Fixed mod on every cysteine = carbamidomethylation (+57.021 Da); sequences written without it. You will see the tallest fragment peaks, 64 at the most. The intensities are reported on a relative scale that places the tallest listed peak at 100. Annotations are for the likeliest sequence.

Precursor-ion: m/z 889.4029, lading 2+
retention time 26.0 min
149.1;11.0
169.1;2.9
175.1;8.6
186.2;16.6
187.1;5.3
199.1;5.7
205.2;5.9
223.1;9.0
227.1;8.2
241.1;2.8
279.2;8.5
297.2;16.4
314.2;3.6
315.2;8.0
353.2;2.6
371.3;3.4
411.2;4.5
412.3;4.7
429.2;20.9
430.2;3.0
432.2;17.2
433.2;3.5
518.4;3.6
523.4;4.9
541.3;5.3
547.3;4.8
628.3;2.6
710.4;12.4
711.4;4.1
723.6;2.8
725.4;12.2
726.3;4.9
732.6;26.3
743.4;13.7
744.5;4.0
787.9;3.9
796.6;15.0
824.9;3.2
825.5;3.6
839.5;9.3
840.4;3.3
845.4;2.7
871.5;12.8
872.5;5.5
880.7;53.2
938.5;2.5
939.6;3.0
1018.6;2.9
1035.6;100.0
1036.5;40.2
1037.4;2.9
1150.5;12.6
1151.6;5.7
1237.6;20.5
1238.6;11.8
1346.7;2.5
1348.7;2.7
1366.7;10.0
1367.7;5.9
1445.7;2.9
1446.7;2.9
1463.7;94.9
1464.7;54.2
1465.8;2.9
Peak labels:
y1 +R 175.1
y3 +QE 432.2
y4 +D 547.3
y5 +Y 710.4
y6 +E 839.5
y7 +V 938.5
y8 +P 1035.6
y8^2+ 518.4
y9 +D 1150.5
y10 +S 1237.6
y11 +E 1366.7
y12 +P 1463.7
y12^2+ 732.6
y13^2+ +K 796.6
y14^2+ +G 824.9
b2 +EG 187.1
b3 +K 315.2
b4 +P 412.3
b5 +E 541.3
b6 +S 628.3
b7 +D 743.4
b8 +P 840.4
b9 +V 939.6
b12 +EYD 1346.7
y8-17 1018.6
y11-18 1348.7
y12-18 1445.7
b2-18 169.1
b3-18 297.2
b5-18 523.4
b7-18 725.4
p-18^2+ 880.7
y3 iso1 433.2
y5 iso1 711.4
b7 iso1 744.5
y8 iso1 1036.5
y9 iso1 1151.6
y10 iso1 1238.6
y11 iso1 1367.7
y12 iso1 1464.7
Best hit: EGKPESDPVEYDQER [99%]
Mods: none
Molecular formula: C74H112N20O31
Calculated monoisotopic mass: 1776.7802 Da
Precursor error: +6.2 ppm
Share of listed intensity explained: 80%
Bonds covered: 13 of 14
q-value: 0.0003
Protein's organism: Trypanosoma brucei

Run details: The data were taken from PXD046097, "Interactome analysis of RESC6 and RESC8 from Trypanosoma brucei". Sample organism: Trypanosoma brucei. The sample: strain: procyclic form 29-13; material: mitochondrial extract; extract: streptavidin pulldown of biotinylated proteins; genotype: RESC6-TurboID, RESC14 RNAi. The digest was prepared with trypsin. Instrument: Orbitrap Fusion Lumos, HCD. MS2 resolution: low (0.5 m/z tolerance).